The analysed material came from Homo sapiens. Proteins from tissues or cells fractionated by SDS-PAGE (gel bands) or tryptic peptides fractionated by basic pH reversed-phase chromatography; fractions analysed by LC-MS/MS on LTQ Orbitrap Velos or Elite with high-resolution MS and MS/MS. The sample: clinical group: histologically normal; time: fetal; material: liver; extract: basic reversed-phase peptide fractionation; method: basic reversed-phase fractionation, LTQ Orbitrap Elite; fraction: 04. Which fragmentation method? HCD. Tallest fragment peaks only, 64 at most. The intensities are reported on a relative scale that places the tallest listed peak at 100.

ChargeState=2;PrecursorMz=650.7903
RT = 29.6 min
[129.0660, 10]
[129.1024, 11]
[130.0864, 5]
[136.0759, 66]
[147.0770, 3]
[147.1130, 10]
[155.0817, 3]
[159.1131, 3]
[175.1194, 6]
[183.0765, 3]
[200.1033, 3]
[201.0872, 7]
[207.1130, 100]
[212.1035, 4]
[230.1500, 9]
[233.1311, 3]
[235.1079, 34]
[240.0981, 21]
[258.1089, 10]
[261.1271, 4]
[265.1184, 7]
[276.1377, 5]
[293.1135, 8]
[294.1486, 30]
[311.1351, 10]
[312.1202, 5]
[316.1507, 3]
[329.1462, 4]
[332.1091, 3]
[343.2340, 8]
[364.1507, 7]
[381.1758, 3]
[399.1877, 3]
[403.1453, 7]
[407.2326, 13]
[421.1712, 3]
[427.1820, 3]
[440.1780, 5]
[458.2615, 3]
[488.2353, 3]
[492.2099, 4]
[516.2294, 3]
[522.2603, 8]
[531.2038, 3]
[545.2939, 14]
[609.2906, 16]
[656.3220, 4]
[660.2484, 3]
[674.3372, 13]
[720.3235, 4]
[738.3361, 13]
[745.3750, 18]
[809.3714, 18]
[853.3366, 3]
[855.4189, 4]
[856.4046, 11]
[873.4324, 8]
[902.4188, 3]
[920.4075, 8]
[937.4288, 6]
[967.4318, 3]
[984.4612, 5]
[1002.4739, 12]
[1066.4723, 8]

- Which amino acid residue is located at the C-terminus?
  K, that is, lysine.

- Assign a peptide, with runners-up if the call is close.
  AYEQAESDIM[Oxidation]K (99%)

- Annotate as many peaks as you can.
  a2 = 207.1130 | imm Y = 136.0759 | b2 = 235.1079 | y2 = 294.1486 | int(EQ-H2O) = 240.0981 | y7-CH4SO = 745.3750 | y7 = 809.3714 | y5 = 609.2906 | y5-CH4SO = 545.2939 | y6 = 738.3361 | y3 = 407.2326 | y6-CH4SO = 674.3372 | y9-CH4SO = 1002.4739 | y1-H2O = 129.1024 | int(EQA-H2O) = 311.1351 | int(EQ) = 258.1089 | y1 = 147.1130 | y2-CH4SO = 230.1500 | y8-CH4SO = 873.4324 | y9 = 1066.4723 | y4 = 522.2603 | y8-NH3 = 920.4075 | y3-CH4SO = 343.2340 | int(YE) = 293.1135 | int(AE) = 201.0872 | int(AESD) = 403.1453 | b3 = 364.1507 | int(YE-CO) = 265.1184 | y8 = 937.4288 | y1-NH3 = 130.0864 | y2-H2O = 276.1377 | y6-H2O = 720.3235 | int(IM[Oxidation]) = 261.1271 | int(EQA) = 329.1462 | b4 = 492.2099 | y4-CH4SO = 458.2615 | int(YEQ) = 421.1712 | int(ESD) = 332.1091 | int(QA) = 200.1033 | int(SDI) = 316.1507 | int(AE-H2O) = 183.0765 | int(IM[Oxidation]-CO) = 233.1311

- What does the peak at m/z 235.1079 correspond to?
  You are looking at b2 at m/z 235.1079, which corresponds to the first 2 residues (AY), charge 1+.

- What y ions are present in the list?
  y1, y2, y3, y4, y5, y6, y7, y8 and y9.